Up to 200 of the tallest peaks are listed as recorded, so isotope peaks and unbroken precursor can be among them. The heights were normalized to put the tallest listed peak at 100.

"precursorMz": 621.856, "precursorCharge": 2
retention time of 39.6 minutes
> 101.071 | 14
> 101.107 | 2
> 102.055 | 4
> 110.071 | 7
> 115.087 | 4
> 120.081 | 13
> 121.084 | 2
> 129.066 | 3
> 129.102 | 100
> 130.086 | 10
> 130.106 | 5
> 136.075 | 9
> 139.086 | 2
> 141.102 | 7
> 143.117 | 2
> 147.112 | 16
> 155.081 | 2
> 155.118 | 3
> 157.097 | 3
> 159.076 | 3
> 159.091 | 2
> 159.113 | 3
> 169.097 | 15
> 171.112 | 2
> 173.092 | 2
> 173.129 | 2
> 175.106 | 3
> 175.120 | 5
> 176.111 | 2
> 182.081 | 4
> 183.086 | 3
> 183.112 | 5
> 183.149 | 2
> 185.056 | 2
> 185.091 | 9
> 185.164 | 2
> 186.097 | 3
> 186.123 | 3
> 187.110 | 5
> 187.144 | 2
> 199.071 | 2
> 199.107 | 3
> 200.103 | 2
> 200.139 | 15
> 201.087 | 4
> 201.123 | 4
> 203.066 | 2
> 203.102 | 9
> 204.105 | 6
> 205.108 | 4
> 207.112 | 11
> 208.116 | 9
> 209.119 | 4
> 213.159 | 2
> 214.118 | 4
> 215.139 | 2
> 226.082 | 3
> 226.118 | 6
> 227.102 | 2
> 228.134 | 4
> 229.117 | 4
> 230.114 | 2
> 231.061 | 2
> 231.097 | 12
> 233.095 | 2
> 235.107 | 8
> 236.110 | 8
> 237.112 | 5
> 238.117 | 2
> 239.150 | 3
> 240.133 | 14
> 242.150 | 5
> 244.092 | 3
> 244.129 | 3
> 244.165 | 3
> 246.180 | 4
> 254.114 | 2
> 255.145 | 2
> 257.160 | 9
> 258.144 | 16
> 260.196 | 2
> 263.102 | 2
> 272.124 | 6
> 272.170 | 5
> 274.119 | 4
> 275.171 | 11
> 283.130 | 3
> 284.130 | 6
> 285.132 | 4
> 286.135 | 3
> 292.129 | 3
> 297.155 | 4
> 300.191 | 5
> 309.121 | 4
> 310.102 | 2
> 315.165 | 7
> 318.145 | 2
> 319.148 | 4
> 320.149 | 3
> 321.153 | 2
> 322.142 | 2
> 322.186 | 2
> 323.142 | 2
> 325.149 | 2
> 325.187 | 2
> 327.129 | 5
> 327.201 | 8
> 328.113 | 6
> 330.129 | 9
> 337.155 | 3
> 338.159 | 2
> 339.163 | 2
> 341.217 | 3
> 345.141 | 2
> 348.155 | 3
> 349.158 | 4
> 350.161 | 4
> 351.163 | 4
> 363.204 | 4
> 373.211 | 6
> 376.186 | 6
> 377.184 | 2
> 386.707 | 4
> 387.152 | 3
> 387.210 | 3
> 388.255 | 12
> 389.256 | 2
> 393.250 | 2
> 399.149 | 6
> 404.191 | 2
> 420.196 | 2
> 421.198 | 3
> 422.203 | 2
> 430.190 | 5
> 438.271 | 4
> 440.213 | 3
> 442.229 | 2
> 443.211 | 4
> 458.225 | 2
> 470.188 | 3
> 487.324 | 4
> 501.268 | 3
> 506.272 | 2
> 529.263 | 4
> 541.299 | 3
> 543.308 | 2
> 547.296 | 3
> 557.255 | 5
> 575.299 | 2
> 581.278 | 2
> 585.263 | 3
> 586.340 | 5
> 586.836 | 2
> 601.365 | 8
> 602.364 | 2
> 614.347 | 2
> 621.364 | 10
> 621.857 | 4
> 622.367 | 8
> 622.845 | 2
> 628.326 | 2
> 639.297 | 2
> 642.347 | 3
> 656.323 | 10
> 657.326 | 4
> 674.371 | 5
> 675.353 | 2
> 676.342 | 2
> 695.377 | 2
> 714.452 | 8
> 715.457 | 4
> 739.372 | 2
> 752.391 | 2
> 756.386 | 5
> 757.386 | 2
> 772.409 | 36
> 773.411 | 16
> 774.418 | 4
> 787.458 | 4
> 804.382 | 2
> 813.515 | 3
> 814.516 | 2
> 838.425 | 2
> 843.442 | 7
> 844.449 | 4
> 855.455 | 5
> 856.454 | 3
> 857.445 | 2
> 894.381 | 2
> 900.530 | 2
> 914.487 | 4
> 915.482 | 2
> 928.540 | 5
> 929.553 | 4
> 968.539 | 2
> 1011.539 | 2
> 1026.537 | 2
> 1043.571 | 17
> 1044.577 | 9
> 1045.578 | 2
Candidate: AKDDVINVIQK
Estimated probability: 99%
Close rivals: none close
Molecular formula: C54H95N15O18
Calculated monoisotopic mass: 1241.6980 Da
Explained intensity: 37%
Bond coverage: 10 of 10
Order not shown by the fragments: none
Fragment ions: 147.112 -> y1, 275.171 -> y2, 388.255 -> y3, 487.324 -> y4, 601.365 -> y5, 714.452 -> y6, 813.515 -> y7, 928.540 -> y8, 1043.571 -> y9, 586.340 -> y10(2+), 200.139 -> b2, 315.165 -> b3, 430.190 -> b4, 529.263 -> b5, 642.347 -> b6, 756.386 -> b7, 855.455 -> b8, 968.539 -> b9, 129.102 -> y1-H2O, 130.086 -> y1-NH3, 257.160 -> y2-H2O, 258.144 -> y2-NH3, 1026.537 -> y9-NH3, 183.112 -> b2-NH3, 297.155 -> b3-H2O, 838.425 -> b8-NH3, 501.268 -> a5, 614.347 -> a6, 621.857 -> parent(2+), 327.201 -> VIN internal, 330.129 -> DDV internal, 341.217 -> VIQ internal, 442.229 -> DVIN internal, 443.211 -> DDVI internal, 458.225 -> KDDV internal, 101.071 -> immonium Q, 101.107 -> immonium K, 130.106 -> y1-H2O+i, 389.256 -> y3+i, 586.836 -> y10(2+)+i, 602.364 -> y5+i, 715.457 -> y6+i, 757.386 -> b7+i, 814.516 -> y7+i, 856.454 -> b8+i, 1044.577 -> y9+i, 1045.578 -> y9+2i

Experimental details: Sample source (organism): Drosophila melanogaster. Proteolysis was carried out with trypsin. The mass spectrometer used was Q Exactive, with HCD as the fragmentation method.